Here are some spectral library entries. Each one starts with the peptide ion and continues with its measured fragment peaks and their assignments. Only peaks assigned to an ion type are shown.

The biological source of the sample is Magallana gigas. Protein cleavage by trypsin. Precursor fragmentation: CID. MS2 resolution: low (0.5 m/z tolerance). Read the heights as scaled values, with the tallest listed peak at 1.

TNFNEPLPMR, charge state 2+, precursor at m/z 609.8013
- m/z=175.09, rel=0.04, ion=y1
- m/z=216.07, rel=0.12, ion=b2
- m/z=345.12, rel=0.05, ion=b3-H2O
- m/z=363.33, rel=0.09, ion=b3
- m/z=386.24, rel=0.13, ion=y3-NH3
- m/z=403.28, rel=1.00, ion=y3
- m/z=404.31, rel=0.04, ion=y3 M+1
- m/z=459.21, rel=0.03, ion=b4-H2O
- m/z=460.22, rel=0.08, ion=b4-NH3
- m/z=477.22, rel=0.09, ion=b4
- m/z=478.27, rel=0.03, ion=b4 M+1
- m/z=502.34, rel=0.08, ion=y8++
- m/z=516.43, rel=0.08, ion=y4
- m/z=589.26, rel=0.49, ion=b5-NH3
- m/z=601.10, rel=0.69, ion=p-H2O++
- m/z=613.48, rel=0.08, ion=y5
- m/z=742.44, rel=0.26, ion=y6
- m/z=816.35, rel=0.31, ion=b7
- m/z=817.42, rel=0.04, ion=b7 M+1
- m/z=856.51, rel=0.47, ion=y7
- m/z=857.45, rel=0.04, ion=y7 M+1
- m/z=1003.57, rel=0.53, ion=y8
- m/z=1027.44, rel=0.04, ion=b9-NH3
- m/z=1044.55, rel=0.12, ion=b9
Confidence: 0.99

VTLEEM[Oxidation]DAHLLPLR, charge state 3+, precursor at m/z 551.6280
- m/z=201.11, rel=0.03, ion=b2
- m/z=296.16, rel=0.02, ion=b3-H2O
- m/z=385.35, rel=0.04, ion=y3
- m/z=410.45, rel=0.07, ion=y7++
- m/z=485.15, rel=0.17, ion=y12+++
- m/z=518.76, rel=0.04, ion=y13+++
- m/z=541.63, rel=0.07, ion=y9++
- m/z=596.94, rel=0.02, ion=y10-H2O++
- m/z=605.94, rel=0.12, ion=y10++
- m/z=661.57, rel=0.04, ion=y11-H2O++
- m/z=670.56, rel=0.33, ion=y11++
- m/z=727.12, rel=1.00, ion=y12++
- m/z=777.62, rel=0.14, ion=y13++
- m/z=834.34, rel=0.02, ion=b7
Confidence: 0.99

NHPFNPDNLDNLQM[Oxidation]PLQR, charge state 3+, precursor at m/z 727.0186
- m/z=303.24, rel=0.04, ion=y2
- m/z=513.39, rel=0.61, ion=y4
- m/z=514.46, rel=0.10, ion=y4 M+1
- m/z=525.55, rel=0.15, ion=b9++
- m/z=610.39, rel=0.02, ion=b5
- m/z=640.14, rel=0.15, ion=b11++
- m/z=660.38, rel=0.33, ion=y5
- m/z=661.32, rel=0.06, ion=y5 M+1
- m/z=696.44, rel=0.40, ion=b12++
- m/z=751.76, rel=0.19, ion=b13-H2O++ or b13-NH3++
- m/z=760.49, rel=0.25, ion=b13++
- m/z=788.42, rel=0.41, ion=y6
- m/z=789.43, rel=0.06, ion=y6 M+1
- m/z=824.84, rel=0.12, ion=b14-H2O++
- m/z=834.05, rel=1.00, ion=b14++
- m/z=901.60, rel=0.04, ion=y7
- m/z=939.01, rel=0.13, ion=b16++
- m/z=994.34, rel=0.09, ion=b17-H2O++ or b17-NH3++
- m/z=1003.06, rel=0.33, ion=b17++
- m/z=1015.58, rel=0.05, ion=y8
- m/z=1049.43, rel=0.04, ion=b9
- m/z=1130.45, rel=0.02, ion=y9
- m/z=1164.54, rel=0.03, ion=b10
- m/z=1278.53, rel=0.02, ion=b11
- m/z=1391.55, rel=0.03, ion=b12
Confidence: 0.99

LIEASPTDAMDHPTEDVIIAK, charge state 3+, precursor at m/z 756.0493
- m/z=227.25, rel=0.03, ion=b2
- m/z=514.30, rel=0.05, ion=b5
- m/z=685.04, rel=0.03, ion=y12++
- m/z=720.60, rel=0.03, ion=y13++
- m/z=877.23, rel=0.68, ion=y16++
- m/z=920.78, rel=0.55, ion=y17++
- m/z=956.22, rel=0.46, ion=y18++
- m/z=1011.75, rel=0.36, ion=y19-H2O++
- m/z=1020.51, rel=1.00, ion=y19++
- m/z=1122.53, rel=0.02, ion=y10
Confidence: 0.99

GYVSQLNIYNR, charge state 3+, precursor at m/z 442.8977
- m/z=193.12, rel=0.24, ion=a2
- m/z=289.27, rel=0.44, ion=y2
- m/z=397.11, rel=0.32, ion=y6++
- m/z=452.30, rel=1.00, ion=y3
- m/z=460.89, rel=0.23, ion=y7++
- m/z=504.37, rel=0.52, ion=y8++
- m/z=553.84, rel=0.96, ion=y9++
- m/z=565.36, rel=0.25, ion=y4
Confidence: 0.99